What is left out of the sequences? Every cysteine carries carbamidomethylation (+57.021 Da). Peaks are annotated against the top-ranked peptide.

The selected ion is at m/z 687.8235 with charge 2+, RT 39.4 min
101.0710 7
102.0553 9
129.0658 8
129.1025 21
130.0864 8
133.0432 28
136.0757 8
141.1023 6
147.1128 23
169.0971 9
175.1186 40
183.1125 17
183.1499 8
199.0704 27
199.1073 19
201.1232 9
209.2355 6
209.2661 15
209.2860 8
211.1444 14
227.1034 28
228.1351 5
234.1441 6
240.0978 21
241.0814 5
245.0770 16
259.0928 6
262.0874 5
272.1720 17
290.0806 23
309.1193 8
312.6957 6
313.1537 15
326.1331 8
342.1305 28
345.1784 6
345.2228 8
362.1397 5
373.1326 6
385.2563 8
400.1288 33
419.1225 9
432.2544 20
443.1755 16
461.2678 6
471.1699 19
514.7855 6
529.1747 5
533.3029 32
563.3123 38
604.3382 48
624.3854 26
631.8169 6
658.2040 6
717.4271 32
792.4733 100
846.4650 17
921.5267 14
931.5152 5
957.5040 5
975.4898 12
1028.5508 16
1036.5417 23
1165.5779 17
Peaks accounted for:
175.1186	y1 +R
432.2544	y4 +GTV
533.3029	y5 +T
604.3382	y6 +A
717.4271	y7 +L
846.4650	y8 +E
240.0978	b2 +[Gln->pyro-Glu]-QQ
400.1288	b3 +C
529.1747	b4 +E
658.2040	b5 +E
957.5040	y9-H2O
419.1225	CEE internal
101.0710	Q immonium
102.0553	E immonium
133.0432	C(cam) immonium
Leading candidate: [Gln->pyro-Glu]-QQCEELATGTVR
Probability: 99%
Modifications: cyclisation to pyroglutamate on the N-terminus; Elemental formula: C55H91N17O22S; Calculated monoisotopic mass: 1373.6245 Da; Share of listed intensity explained: 30%; Backbone bonds with an ion: 8 of 11; From protein: PX domain-containing protein (SNX4, A0ABI7X5T3); Location: 349-360; Species: Felis catus; Observed mass: 1373.632 Da; Order not fixed by the main ion series: Q1-Q2, G9-V11
Apparently also in the isolation window: LPEDEPAPAAPLR (2+), giving b2 211.1444, y3 385.2563, y6 624.3854, y8 792.4733, y10 1036.5417, y11 1165.5779

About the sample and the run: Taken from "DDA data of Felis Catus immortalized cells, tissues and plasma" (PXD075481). The sample was taken from Felis catus. Experimental condition: material: brain tissue; health: healthy. Cleaved with trypsin. Mass spectrometer Q Exactive HF, fragmentation HCD.